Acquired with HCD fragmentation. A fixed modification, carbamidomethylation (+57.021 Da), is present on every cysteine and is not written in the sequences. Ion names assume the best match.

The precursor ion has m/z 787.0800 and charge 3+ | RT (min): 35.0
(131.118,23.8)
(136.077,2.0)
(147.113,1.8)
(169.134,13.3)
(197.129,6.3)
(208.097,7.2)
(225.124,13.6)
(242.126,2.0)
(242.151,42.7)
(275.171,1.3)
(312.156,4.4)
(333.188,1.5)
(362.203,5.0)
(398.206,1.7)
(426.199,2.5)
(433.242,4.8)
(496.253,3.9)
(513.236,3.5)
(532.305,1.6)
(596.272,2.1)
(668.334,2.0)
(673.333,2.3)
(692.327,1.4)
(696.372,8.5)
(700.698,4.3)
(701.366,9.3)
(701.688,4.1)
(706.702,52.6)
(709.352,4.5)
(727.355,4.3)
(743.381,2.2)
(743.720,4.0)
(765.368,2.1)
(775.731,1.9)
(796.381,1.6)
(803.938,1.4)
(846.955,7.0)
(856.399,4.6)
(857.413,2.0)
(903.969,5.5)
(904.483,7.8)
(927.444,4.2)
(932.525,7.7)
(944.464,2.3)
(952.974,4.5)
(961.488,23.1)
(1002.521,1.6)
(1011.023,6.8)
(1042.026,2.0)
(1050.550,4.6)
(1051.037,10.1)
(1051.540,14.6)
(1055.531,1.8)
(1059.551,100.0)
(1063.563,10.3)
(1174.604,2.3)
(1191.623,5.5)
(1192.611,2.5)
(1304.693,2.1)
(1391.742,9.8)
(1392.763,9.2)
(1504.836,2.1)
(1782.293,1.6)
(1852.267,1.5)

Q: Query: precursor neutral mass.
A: (m/z − 1.00728) × 3 = 2358.218 Da.

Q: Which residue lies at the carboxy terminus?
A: Lysine, written K.

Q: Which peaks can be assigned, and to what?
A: y1+ 147.113; PV-CO internal 169.134; PV internal 197.129; b2-NH3+ 225.124; b2+ 242.151; y2+ 275.171; PVD internal 312.156; y3+ 362.203; PVDN internal 426.199; y4+ 433.242; PVDNS internal 513.236; y5+ 532.305; y13++ 696.372; y20+++ 706.702; y16++ 846.955; y17++ 903.969; y9+ 932.525; y18-NH3++ 952.974; y18++ 961.488; y19-NH3++ 1002.521; y19++ 1011.023; y20-H2O++ 1050.550; y20-NH3++ 1051.037; y20-NH3++ 13C 1051.540; b10+ 1055.531; y20++ 1059.551; y10+ 1063.563; y11-NH3+ 1174.604; y11+ 1191.623; y12+ 1304.693; y13+ 1391.742; y14+ 1504.836

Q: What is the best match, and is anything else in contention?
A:
  LQPVDNSTISLQMGTNKVASQK, 99%